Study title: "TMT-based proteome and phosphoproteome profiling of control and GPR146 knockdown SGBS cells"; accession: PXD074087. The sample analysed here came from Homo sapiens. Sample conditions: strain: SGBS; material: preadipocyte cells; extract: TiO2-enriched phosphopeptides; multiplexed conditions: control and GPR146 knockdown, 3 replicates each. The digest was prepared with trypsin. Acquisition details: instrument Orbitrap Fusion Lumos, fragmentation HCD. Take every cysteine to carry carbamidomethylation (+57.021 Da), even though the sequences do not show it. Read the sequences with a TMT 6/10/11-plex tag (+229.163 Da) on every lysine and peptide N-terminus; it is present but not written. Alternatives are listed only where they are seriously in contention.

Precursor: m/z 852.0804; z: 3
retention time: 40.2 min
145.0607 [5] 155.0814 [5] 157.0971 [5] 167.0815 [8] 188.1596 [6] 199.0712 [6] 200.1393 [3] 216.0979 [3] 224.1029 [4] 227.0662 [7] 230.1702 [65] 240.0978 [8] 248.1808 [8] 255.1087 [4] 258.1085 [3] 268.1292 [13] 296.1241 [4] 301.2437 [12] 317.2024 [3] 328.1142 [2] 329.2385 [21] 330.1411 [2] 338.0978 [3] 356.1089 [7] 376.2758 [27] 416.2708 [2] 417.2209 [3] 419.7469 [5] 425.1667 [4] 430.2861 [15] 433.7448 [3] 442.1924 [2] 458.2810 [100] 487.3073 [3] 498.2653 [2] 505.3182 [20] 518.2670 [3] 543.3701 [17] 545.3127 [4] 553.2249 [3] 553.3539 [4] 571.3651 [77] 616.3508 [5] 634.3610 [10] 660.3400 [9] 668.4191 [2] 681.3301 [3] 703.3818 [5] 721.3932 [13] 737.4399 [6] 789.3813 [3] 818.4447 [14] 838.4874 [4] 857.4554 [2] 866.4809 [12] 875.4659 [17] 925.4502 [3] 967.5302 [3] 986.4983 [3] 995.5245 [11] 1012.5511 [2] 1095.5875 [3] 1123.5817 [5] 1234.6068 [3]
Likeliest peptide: VELPS(ph)EEQVSGSQGPSEEK (confidence 99%)
Mods: phosphorylation on S5
Chemical formula: C99[13C]8H175N24[15N]2O43P
Precursor mass error: -2.3 ppm
Share of listed intensity explained: 77%
Backbone bonds with an ion: 11 of 18
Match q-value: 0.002
Protein: A-kinase anchor protein 12 (AKAP12, Q02952)
Observed mass: 2553.219 Da
Peak annotations: [(376.2758, "y1"), (505.3182, "y2"), (634.3610, "y3"), (721.3932, "y4"), (818.4447, "y5"), (875.4659, "y6"), (1234.6068, "y10"), (329.2385, "b1"), (458.2810, "b2"), (571.3651, "b3"), (668.4191, "b4"), (487.3073, "y2-18"), (616.3508, "y3-18"), (703.3818, "y4-18"), (857.4554, "y6-18"), (986.4983, "y7-17"), (553.3539, "b3-18"), (737.4399, "b5-98"), (866.4809, "b6-98"), (995.5245, "b7-98"), (1123.5817, "b8-98"), (301.2437, "a1"), (430.2861, "a2"), (543.3701, "a3"), (145.0607, "SG internal"), (155.0814, "GP internal"), (216.0979, "SQ internal"), (240.0978, "EQ-18 internal"), (258.1085, "EQ internal"), (330.1411, "GSQG internal"), (230.1702, "whole tag")]